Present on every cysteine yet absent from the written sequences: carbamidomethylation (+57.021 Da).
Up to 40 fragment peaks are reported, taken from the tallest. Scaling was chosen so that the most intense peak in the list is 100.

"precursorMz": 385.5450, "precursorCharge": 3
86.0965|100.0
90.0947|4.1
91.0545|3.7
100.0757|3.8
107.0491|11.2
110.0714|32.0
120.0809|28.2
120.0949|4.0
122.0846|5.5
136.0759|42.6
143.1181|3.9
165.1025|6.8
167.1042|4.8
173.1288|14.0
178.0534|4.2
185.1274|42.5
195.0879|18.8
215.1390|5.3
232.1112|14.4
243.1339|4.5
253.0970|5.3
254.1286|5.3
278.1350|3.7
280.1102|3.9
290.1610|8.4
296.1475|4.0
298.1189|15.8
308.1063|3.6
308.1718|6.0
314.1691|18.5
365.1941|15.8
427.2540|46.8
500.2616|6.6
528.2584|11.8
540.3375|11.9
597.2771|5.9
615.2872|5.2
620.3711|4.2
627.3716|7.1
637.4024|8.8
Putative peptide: HGLGYSLLER[+10.0083] - near certain, 99%
Formula: C45[13C]6H81N11[15N]4O15
Calculated monoisotopic mass: 1153.6119 Da
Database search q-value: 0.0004
Measured neutral mass: 1153.613 Da
Labelled peaks: 86.0965 = imm(L/I) | 110.0714 = imm(H) | 136.0759 = imm(Y) | 185.1274 = y(1) | 195.0879 = b(2) | 215.1390 = internal LE-CO | 243.1339 = internal LE | 290.1610 = b(3)-H2O | 308.1718 = b(3) | 314.1691 = y(2) | 365.1941 = b(4) | 427.2540 = y(3) | 500.2616 = a(5) | 528.2584 = b(5) | 540.3375 = y(4) | 597.2771 = b(6)-H2O | 615.2872 = b(6) | 627.3716 = y(5)

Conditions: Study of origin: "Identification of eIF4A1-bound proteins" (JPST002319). Sample species: Homo sapiens. Sample conditions: strain: HEK293; material: cells; extract: streptavidin pulldown; silac mix: light naive cells vs heavy SBP-tagged eIF4A1-expressing cells. The digest was prepared with trypsin. Acquired on Q Exactive.